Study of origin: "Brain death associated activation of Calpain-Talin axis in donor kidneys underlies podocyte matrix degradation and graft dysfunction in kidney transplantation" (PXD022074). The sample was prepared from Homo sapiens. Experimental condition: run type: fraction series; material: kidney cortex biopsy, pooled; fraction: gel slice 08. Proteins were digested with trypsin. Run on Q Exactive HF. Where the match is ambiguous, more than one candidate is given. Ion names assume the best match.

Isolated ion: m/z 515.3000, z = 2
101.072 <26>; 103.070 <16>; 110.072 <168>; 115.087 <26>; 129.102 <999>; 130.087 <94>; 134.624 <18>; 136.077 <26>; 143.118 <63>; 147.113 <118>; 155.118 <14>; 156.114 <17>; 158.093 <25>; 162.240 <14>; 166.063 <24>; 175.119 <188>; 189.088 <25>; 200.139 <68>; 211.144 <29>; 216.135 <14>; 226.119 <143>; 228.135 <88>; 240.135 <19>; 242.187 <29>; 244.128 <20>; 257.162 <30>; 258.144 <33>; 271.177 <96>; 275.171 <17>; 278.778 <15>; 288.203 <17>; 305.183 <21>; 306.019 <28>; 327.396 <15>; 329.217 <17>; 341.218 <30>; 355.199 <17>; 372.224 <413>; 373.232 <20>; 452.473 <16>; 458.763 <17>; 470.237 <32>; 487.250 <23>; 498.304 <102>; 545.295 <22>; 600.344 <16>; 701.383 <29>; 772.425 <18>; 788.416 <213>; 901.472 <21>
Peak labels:
| m/z | ion |
|---|---|
| 101.072 | imm Q |
| 129.102 | y1-H2O+ |
| 130.087 | y1-NH3+ |
| 147.113 | y1+ |
| 242.187 | b2+ |
| 244.128 | y4++ |
| 257.162 | y2-H2O+ |
| 258.144 | y2-NH3+ |
| 275.171 | y2+ |
| 329.217 | b3+ |
| 355.199 | y3-NH3+ |
| 372.224 | y3+ |
| 458.763 | y8++ |
| 487.250 | y4+ |
| 701.383 | y6+ |
| 788.416 | y7+ |
Candidate: LKSTLDPQK
Confidence in the match: confident, 99%
Modifications: none; Matched intensity: 59%; Protein match: Protein FAM91A1 (FAM91A1, Q658Y4); Location: 320-328; Taxon: Homo sapiens; Measured neutral mass: 1028.585 Da; Residues whose order the peaks leave open: T4-L5